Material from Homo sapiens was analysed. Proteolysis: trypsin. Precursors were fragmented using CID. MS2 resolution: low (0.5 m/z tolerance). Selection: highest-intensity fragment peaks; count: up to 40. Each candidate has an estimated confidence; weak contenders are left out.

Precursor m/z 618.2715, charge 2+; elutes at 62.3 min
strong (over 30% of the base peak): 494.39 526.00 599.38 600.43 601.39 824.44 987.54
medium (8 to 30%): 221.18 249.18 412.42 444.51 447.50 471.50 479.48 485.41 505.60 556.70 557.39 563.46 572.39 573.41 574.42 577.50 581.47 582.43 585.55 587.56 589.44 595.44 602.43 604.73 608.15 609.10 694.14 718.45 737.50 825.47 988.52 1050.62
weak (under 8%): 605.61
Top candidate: TFYSC[Carbamidomethyl]TTE[Methyl]GR (less likely, 35%)
Peak annotations:
221.18	a2
249.18	b2
412.42	b3
494.39	y8++
577.50	y5
737.50	y6
824.44	y7
825.47	y7 isotope
987.54	y8
988.52	y8 isotope